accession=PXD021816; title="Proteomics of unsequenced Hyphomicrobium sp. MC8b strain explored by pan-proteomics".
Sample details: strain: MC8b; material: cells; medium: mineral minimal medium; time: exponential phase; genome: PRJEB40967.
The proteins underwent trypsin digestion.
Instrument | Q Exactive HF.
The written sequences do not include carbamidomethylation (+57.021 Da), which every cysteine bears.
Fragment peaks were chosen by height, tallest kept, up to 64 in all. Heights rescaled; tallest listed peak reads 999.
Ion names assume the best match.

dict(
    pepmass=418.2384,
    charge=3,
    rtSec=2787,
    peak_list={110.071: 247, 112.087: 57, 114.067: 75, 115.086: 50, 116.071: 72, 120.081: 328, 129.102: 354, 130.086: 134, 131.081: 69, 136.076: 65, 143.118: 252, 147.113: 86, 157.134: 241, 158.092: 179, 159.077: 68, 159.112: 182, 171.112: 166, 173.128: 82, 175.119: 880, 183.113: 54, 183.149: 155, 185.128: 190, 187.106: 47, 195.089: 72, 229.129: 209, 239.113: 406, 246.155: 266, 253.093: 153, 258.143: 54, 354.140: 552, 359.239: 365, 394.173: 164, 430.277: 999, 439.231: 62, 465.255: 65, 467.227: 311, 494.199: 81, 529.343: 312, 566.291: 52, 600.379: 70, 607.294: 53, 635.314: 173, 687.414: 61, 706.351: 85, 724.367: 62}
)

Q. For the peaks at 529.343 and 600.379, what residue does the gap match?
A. The distance between the peaks is 71.036, which fits the residue mass of alanine (A), 71.037.

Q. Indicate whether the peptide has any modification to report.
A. No reportable modification.

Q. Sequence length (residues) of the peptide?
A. The peptide has 12 residues.

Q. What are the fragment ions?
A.
175.119	y1
246.155	y2
359.239	y3
430.277	y4
529.343	y5
600.379	y6
687.414	y7
239.113	b2
354.140	b3
467.227	b4
566.291	b5
724.367	b7
158.092	y1-NH3
229.129	y2-NH3
635.314	b6-H2O
706.351	b7-H2O
439.231	a4
131.081	internal-SA-CO
143.118	internal-AV-CO
157.134	internal-AL-CO
159.077	internal-SA
159.112	internal-VS-CO
171.112	internal-AV
185.128	internal-AL
187.106	internal-VS
253.093	internal-HD
258.143	internal-VSA
110.071	immonium H
112.087	immonium R-NH3

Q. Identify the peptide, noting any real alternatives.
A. THDLVSAVALAR (very high)

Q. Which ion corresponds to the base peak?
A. The ion y4 accounts for m/z 430.277: the last 4 residues (ALAR), charge 1+.

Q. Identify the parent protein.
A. Nucleoside triphosphate pyrophosphatase (SAMN04488557_3251, A0A1I7NSN6, Hyphomicrobium facile), residues 110 to 121.

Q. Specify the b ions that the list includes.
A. b2, b3, b4, b5 and b7.

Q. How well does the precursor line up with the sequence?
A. Theoretical m/z = 418.2385, thus error = -0.1 ppm.